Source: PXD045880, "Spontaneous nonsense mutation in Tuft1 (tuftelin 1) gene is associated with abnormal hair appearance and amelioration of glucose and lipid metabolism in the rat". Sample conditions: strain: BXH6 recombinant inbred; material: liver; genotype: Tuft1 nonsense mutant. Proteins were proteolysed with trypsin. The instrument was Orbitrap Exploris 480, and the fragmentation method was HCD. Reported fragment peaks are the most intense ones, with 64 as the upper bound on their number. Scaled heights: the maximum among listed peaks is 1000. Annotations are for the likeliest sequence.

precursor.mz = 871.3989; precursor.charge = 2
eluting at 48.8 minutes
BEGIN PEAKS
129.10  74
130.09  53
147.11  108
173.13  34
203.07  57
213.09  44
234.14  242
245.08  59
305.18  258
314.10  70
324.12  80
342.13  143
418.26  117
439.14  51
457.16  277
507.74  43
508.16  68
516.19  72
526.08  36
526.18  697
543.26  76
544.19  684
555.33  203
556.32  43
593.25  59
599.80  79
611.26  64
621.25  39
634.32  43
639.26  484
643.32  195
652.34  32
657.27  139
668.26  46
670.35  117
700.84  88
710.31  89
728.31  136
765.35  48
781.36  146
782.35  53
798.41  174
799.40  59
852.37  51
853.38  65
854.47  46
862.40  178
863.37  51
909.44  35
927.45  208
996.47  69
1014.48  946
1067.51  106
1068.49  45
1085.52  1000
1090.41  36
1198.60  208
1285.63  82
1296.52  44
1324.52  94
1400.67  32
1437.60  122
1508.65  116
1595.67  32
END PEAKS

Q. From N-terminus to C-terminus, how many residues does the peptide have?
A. 16 amino acid residues.

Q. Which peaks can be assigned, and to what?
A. 147.11 y1 | 234.14 y2 | 305.18 y3 | 418.26 y4 | 555.33 y5 | 670.35 y6 | 798.41 y7 | 927.45 y8 | 1014.48 y9 | 507.74 y9++ | 1085.52 y10 | 543.26 y10++ | 1198.60 y11 | 599.80 y11++ | 1285.63 y12 | 643.32 y12++ | 1400.67 y13 | 700.84 y13++ | 765.35 y14++ | 213.09 b2 | 342.13 b3 | 457.16 b4 | 544.19 b5 | 657.27 b6 | 728.31 b7 | 1324.52 b12 | 1437.60 b13 | 1508.65 b14 | 1595.67 b15 | 129.10 y1-H2O | 130.09 y1-NH3 | 652.34 y6-H2O | 909.44 y8-H2O | 996.47 y9-H2O | 1067.51 y10-H2O | 1068.49 y10-NH3 | 634.32 y12-H2O++ | 324.12 b3-H2O | 439.14 b4-H2O | 526.18 b5-H2O | 639.26 b6-H2O | 710.31 b7-H2O | 862.40 p-H2O++ | 203.07 int DS | 245.08 int ED

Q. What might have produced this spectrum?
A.
  [Gln->pyro-Glu]-QTEDSLASEQDHLASK 99%

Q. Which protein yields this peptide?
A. Kinectin 1 (Ktn1, A0A8I6A4W2), residues 620 to 635.